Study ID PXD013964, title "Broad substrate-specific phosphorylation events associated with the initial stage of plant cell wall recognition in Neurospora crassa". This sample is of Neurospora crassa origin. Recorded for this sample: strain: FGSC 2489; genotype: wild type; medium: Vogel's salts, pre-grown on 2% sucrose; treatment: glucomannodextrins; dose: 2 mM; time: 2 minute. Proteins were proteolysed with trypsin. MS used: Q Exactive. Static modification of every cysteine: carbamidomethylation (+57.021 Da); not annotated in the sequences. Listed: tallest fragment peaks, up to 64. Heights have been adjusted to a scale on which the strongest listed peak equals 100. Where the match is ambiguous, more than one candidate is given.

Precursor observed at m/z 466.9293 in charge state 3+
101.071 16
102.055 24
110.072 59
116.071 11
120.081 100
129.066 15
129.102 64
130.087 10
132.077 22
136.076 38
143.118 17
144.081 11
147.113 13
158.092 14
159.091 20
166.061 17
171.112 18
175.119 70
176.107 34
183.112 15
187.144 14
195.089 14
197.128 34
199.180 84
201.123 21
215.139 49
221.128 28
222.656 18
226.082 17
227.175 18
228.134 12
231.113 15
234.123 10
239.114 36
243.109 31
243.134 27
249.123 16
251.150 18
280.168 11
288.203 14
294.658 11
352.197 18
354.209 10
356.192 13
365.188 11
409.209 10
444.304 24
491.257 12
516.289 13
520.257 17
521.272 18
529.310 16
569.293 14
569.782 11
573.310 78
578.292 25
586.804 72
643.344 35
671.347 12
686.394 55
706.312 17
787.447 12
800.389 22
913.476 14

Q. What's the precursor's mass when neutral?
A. 1397.766 Da, where the mass equals 3 times (m/z − 1.00728).

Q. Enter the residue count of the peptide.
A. Length: 11 residues.

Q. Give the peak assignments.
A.
y1+ +R	175.119
y2+ +I	288.203
y3+ +R	444.304
y3++	222.656
y4++ +D	280.168
y6++ +EE	409.209
y9++ +NQI	586.804
y10++ +L	643.344
b2+ +LL	227.175
y1-NH3+	158.092
y5-NH3+	671.347
y6-NH3+	800.389
y7-NH3+	913.476
y8-NH3++	521.272
y9-NH3++	578.292
a2+	199.180
internal LNQ	356.192
imm(Q)	101.071
imm(E)	102.055

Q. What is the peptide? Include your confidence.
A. LLNQIEEDRIR
Confidence: 99%
Close rivals: none